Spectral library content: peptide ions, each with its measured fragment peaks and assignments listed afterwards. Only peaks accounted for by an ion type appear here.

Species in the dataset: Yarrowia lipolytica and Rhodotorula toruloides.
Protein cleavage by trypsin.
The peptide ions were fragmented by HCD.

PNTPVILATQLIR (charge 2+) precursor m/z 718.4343
- 175.118|19 = y(1)
- 212.102|27 = b(2)
- 298.174|6 = TPV internal
- 313.149|36 = b(3)
- 603.883|21 = y(11)-H2O++
- 612.889|7 = y(11)++
- 701.426|19 = y(6)
- 709.429|26 = precursor-H2O++
- 814.513|20 = y(7)
- 927.596|18 = y(8)
- 1026.663|12 = y(9)
- 1123.717|100 = y(10)
- 1224.766|17 = y(11)
Estimated confidence: 99%

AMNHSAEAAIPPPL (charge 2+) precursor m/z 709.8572
- 195.112|5 = PP internal
- 229.154|12 = y(2)
- 326.207|27 = y(3)
- 423.260|100 = y(4)
- 612.250|4 = b(6)
- 741.298|7 = b(7)
- 812.335|14 = b(8)
- 883.372|44 = b(9)
- 968.459|8 = a(10)
- 979.431|3 = b(10)-NH3
- 996.455|59 = b(10)
Estimated confidence: 99%

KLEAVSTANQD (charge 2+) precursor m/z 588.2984
- 243.108|17 = NQ internal
- 244.092|20 = y(2)-H2O
- 245.077|25 = y(2)-NH3
- 262.104|23 = y(2)
- 359.120|22 = y(3)-NH3
- 371.230|16 = b(3)
- 374.167|12 = STAN internal
- 376.145|15 = y(3)
- 391.724|14 = b(8)-H2O++
- 521.780|27 = b(10)++
- 541.334|100 = b(5)
- 618.234|13 = y(6)-NH3
- 628.366|20 = b(6)
- 635.263|17 = y(6)
- 729.415|26 = b(7)
- 782.445|16 = b(8)-H2O
- 800.450|69 = b(8)
- 914.494|46 = b(9)
Estimated confidence: 99%

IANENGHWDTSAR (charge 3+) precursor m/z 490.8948
- 110.070|6 = immonium H
- 157.132|21 = a(2)
- 175.118|6 = y(1)
- 185.127|10 = b(2)
- 434.235|12 = y(4)
- 436.702|6 = y(7)++
- 465.215|6 = y(8)++
- 513.723|4 = y(9)-NH3++
- 522.235|14 = y(9)++
- 549.261|12 = y(5)
- 577.752|10 = y(10)-H2O++
- 586.757|13 = y(10)++
- 634.771|5 = y(11)-H2O++
- 635.265|19 = y(11)-NH3++
- 643.778|78 = y(11)++
- 670.293|8 = y(12)-H2O++
- 670.784|23 = y(12)-NH3++
- 679.296|100 = y(12)++
- 735.340|22 = y(6)
- 872.401|6 = y(7)
- 929.419|7 = y(8)
- 1043.460|7 = y(9)
Estimated confidence: 99%

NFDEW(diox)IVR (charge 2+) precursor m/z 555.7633
- 120.080|17 = immonium F
- 175.119|14 = y(1)
- 234.123|57 = a(2)
- 262.118|12 = b(2)
- 274.187|9 = y(2)
- 377.145|3 = b(3)
- 387.271|7 = y(3)
- 498.742|8 = y(7)++
- 588.314|4 = y(4)-NH3
- 605.340|11 = y(4)
- 716.373|4 = y(5)-H2O
- 734.382|27 = y(5)
- 831.396|5 = y(6)-H2O
- 849.408|100 = y(6)
- 996.477|8 = y(7)
Estimated confidence: 90%